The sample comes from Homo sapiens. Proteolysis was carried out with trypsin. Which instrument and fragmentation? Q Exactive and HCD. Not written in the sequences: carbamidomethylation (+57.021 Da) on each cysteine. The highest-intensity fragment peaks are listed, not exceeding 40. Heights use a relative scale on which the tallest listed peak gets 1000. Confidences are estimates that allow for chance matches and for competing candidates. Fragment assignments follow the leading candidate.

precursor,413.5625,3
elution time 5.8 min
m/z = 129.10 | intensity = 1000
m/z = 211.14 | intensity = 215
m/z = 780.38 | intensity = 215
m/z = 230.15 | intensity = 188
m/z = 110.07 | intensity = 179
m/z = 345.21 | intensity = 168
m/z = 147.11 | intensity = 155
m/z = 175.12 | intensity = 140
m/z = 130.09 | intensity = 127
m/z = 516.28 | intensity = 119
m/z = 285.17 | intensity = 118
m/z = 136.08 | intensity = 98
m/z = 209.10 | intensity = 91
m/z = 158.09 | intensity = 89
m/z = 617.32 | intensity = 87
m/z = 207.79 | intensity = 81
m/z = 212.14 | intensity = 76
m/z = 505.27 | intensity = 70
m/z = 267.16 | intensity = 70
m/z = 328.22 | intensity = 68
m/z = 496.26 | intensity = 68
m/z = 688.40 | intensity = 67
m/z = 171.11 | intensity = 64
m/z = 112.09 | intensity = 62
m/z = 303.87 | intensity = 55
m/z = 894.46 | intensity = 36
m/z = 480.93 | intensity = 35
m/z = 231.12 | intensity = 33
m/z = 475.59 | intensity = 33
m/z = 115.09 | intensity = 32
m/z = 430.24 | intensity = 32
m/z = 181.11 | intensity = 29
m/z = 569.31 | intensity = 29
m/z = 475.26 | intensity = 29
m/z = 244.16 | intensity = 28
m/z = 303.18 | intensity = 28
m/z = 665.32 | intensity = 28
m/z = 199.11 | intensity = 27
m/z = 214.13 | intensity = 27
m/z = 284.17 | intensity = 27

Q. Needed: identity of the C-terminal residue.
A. K, that is, lysine.

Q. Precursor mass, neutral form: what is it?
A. From (m/z − 1.00728) × 3 we get 1237.666 Da.

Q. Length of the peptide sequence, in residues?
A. The peptide has 11 residues.

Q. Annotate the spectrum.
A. 129.10 y1-H2O | 130.09 y1-NH3 | 136.08 Imm-Y | 147.11 y1 | 212.14 b2-H2O | 230.15 b2 | 345.21 y3 | 496.26 b9(2+) | 505.27 y9(2+) | 516.28 y5 | 569.31 y10(2+) | 617.32 y6 | 780.38 y7 | 894.46 b8

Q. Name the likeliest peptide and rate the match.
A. TKTKYTGNPTK, probability 0.99

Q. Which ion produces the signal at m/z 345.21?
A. m/z 345.21, ion y3, the last 3 residues (PTK), charge 1+.

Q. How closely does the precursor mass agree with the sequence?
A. The theoretical m/z is 413.5628, which gives an error of -0.8 ppm.

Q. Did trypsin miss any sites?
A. 2; cleavage was missed after K2 and K4.

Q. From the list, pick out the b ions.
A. b2, b8 and b9.